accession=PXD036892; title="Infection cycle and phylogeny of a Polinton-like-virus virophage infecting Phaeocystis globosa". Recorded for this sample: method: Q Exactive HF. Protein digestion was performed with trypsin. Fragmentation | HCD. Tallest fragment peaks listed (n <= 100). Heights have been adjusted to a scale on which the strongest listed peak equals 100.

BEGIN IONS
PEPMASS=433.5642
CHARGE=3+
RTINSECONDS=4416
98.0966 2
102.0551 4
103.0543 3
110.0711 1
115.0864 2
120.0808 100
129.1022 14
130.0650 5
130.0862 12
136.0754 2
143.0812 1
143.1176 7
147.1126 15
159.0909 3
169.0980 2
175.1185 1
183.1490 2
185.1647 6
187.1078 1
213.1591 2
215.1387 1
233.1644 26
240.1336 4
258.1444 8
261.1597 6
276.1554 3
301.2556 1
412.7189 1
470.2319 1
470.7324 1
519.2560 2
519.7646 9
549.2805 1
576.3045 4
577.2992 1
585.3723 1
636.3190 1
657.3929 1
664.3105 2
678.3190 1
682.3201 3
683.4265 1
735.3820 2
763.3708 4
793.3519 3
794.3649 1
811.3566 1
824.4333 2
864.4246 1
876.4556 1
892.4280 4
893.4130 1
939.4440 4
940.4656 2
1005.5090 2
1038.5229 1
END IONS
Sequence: FLVDK[+14.0157]YGWEK (confidence 0.85) or another sequence or form (confidence 0.15)
PTMs: methylation on K5
Molecular formula: C64H91N13O16
Explained intensity: 77%
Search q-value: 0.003
Neutral mass: 1297.671 Da
Order taken from the database: G7-W8
Assigned peaks:
102.0551: imm E
120.0808: imm F
129.1022: y1-H2O+
130.0862: y1-NH3+
136.0754: imm Y
147.1126: y1+
159.0909: imm W
185.1647: internal-LV-CO
213.1591: internal-LV
233.1644: a2+
258.1444: y2-H2O+
261.1597: b2+
276.1554: y2+
412.7189: y6++
470.2319: y7++
470.7324: y7++ M+1
519.2560: y4+
519.7646: y8++
549.2805: internal-K[+14.0157]YGW
576.3045: y9++
664.3105: y5-H2O+
682.3201: y5+
824.4333: y6+
1038.5229: y8+